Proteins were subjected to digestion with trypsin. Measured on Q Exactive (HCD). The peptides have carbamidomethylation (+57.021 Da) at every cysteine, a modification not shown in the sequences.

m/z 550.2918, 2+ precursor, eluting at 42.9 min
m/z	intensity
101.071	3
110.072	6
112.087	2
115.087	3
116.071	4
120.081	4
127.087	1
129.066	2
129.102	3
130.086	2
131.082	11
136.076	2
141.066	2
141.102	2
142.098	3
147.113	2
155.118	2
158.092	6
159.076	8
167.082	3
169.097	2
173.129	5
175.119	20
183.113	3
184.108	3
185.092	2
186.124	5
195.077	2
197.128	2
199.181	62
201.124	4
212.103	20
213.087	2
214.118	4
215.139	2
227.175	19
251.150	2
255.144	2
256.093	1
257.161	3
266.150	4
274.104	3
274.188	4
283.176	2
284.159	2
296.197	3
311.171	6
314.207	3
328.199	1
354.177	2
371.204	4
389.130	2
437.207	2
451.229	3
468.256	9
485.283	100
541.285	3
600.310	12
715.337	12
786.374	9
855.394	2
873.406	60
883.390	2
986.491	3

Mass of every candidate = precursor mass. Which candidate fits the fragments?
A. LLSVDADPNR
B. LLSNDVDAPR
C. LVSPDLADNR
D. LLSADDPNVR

Answer: D
Matching the b and y ions to the spectrum gives 7 for A, 7 for B, 2 for C and 11 for D.

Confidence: 99%
Interpreted peaks: 485.283 y4, 199.181 a2, 873.406 y8, 175.119 y1, 212.103 PN internal, 227.175 b2, 715.337 y6, 600.310 y5, 131.082 SA-CO internal, 786.374 y7, 468.256 y4-NH3, 159.076 SA internal, 311.171 PNV internal, 158.092 y1-NH3, 186.124 NV-CO internal, 173.129 LS-CO internal, 201.124 LS internal, 214.118 NV internal, 371.204 y3-NH3, 274.188 y2, 986.491 y9, 183.113 LS-H2O internal, 257.161 y2-NH3, 541.285 p-H2O++, 314.207 b3, 184.108 PN-CO internal, 274.104 SAD internal, 296.197 b3-H2O, 112.087 imm R-NH3, 389.130 SADD internal, 213.087 DP internal, 855.394 y8-H2O, 141.066 SA-H2O internal, 185.092 DP-CO internal, 437.207 y8++, 256.093 SAD-H2O internal